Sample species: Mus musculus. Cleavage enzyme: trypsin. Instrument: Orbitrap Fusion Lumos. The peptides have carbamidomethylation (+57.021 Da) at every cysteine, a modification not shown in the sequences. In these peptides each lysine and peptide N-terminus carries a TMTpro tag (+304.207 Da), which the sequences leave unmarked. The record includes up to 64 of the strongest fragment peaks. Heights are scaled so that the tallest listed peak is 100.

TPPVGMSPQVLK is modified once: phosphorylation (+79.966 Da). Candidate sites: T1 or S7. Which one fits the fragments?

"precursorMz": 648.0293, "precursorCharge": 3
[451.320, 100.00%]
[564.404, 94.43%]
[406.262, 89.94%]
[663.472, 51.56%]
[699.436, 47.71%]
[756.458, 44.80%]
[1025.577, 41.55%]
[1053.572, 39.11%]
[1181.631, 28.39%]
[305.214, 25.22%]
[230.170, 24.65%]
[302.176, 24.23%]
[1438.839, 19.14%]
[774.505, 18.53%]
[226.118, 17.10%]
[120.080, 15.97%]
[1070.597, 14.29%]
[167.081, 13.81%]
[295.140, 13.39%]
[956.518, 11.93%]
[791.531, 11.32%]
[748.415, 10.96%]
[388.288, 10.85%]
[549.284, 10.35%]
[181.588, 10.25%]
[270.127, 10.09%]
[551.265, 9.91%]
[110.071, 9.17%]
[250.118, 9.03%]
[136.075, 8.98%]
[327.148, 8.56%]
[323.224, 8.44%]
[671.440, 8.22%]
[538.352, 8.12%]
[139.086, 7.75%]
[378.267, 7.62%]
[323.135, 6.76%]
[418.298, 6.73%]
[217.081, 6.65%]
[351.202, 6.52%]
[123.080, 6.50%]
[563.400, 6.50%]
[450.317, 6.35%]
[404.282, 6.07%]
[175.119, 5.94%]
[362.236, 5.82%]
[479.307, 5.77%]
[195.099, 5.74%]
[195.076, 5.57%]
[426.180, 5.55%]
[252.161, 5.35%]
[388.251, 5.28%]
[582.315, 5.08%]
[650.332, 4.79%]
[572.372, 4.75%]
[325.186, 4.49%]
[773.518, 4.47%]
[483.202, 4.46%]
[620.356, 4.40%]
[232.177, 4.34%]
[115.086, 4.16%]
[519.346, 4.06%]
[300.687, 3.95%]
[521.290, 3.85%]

b1+ at 406.262, b4+ at 699.436 and b5+ at 756.458 can be matched with the modification on S7, but not with it on T1. The residue carrying it is S7: TPPVGMS[Phospho]PQVLK.

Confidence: 0.99
Matched peaks:
* 451.320 = y1+
* 564.404 = y2+
* 406.262 = b1+
* 663.472 = y3+
* 699.436 = b4+
* 756.458 = b5+
* 1053.572 = b8-H3PO4+
* 1181.631 = b9-H3PO4+
* 305.214 = intact tag
* 1438.839 = y11-H3PO4+
* 774.505 = y4-NH3+
* 226.118 = internal PQ
* 956.518 = b7-H3PO4+
* 791.531 = y4+
* 671.440 = a4+
* 378.267 = a1+
* 351.202 = internal PPVG
* 479.307 = y6-H3PO4++
* 572.372 = a3+
* 325.186 = internal PQV
* 773.518 = y4-H2O+